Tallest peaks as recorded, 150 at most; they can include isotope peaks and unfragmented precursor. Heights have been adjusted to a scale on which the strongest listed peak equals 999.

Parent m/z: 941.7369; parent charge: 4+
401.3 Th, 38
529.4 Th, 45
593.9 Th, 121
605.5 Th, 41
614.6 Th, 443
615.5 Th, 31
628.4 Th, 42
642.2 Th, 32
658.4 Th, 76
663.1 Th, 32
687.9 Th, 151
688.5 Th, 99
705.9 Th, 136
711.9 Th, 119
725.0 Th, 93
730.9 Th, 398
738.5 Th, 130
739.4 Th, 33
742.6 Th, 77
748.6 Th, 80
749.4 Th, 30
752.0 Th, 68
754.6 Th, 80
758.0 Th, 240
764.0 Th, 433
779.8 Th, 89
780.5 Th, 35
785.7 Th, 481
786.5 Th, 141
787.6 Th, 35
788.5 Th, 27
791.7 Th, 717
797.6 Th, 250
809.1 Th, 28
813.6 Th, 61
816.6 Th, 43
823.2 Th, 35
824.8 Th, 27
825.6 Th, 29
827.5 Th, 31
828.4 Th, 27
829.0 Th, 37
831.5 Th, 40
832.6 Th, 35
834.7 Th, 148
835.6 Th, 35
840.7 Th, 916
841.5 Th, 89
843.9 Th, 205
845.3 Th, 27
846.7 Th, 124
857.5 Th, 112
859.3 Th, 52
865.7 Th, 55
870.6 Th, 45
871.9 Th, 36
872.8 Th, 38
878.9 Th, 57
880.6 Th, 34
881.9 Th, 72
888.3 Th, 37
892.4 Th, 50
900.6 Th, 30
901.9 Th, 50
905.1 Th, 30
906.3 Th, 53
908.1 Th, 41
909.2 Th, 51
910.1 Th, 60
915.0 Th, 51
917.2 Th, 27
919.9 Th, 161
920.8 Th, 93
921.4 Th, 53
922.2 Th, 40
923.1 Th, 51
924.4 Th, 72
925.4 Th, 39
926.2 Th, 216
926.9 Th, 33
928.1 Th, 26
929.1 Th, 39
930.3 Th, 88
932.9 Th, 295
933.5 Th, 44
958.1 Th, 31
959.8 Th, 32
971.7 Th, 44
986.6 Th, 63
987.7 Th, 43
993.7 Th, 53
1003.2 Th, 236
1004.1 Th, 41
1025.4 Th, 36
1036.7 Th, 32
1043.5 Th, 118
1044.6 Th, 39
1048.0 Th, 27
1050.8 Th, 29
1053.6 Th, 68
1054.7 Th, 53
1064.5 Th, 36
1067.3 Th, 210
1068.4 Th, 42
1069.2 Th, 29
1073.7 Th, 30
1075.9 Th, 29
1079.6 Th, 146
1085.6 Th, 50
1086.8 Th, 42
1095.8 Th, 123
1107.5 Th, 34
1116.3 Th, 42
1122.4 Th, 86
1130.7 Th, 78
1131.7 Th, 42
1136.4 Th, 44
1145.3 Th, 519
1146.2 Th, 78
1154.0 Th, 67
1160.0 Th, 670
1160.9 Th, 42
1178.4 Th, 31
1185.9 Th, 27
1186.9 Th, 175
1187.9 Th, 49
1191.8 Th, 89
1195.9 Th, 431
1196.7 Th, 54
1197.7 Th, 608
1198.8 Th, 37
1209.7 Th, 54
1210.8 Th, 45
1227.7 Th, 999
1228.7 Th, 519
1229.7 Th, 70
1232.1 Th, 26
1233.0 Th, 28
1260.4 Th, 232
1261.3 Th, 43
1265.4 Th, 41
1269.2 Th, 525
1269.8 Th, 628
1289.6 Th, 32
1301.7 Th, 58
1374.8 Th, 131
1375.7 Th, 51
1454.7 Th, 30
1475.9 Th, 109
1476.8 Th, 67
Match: (tmt)-ATILNAGTNTDGC(cam)K(tmt)EQGVTFPSGEAQEQLIR
Estimated probability: 99%
Alternatives: none
Modifications: a TMT 6/10/11-plex tag on the N-terminus, carbamidomethylation on C13 and a TMT 6/10/11-plex tag on K14
Molecular formula: C154[13C]8H265N43[15N]2O55S
Theoretical neutral mass: 3762.9252 Da
Error: -1.8 ppm
Cleavages seen: 20 of 30
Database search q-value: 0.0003
Source protein: Fatty acid synthase (Fasn, P12785)
Protein's organism: Rattus norvegicus
Neutral mass: 3762.918 Da
Specificity: one end was not made by the enzyme
Peaks accounted for: y3 at 401.3; y4 at 529.4; b10^2+ at 593.9; y11^2+ at 614.6; b4 at 628.4; y5 at 658.4; y12^2+ at 687.9; y13^2+ at 738.5; b6 at 813.6; y7 at 857.5; b7 at 870.6; b8 at 971.7; y8 at 986.6; y8 isotope at 987.7; b15^2+ at 1003.2; y9 at 1043.5; y9 isotope at 1044.6; b16^2+ at 1067.3; b9 at 1085.6; b9 isotope at 1086.8; b17^2+ at 1095.8; y10 at 1130.7; y10 isotope at 1131.7; b18^2+ at 1145.3; b19^2+ at 1195.9; y11 at 1227.7; y11 isotope at 1228.7; b20-H2O^2+ at 1260.4; b20^2+ at 1269.2; b11 at 1301.7; y12 at 1374.8; y12 isotope at 1375.7; y13 at 1475.9; y13 isotope at 1476.8

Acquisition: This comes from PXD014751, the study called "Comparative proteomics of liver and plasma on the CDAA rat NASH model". Sample origin: Rattus norvegicus. Experimental condition: strain: Han Wistar (RjHan:WI); time: 12 weeks on diet; diet: CDAA and CSAA animals mixed in one TMT plex. Proteolysis was carried out with trypsin. Spectra from Orbitrap Fusion Lumos, fragmentation method CID. Fragments were measured at unit resolution, so match them within 0.5 m/z.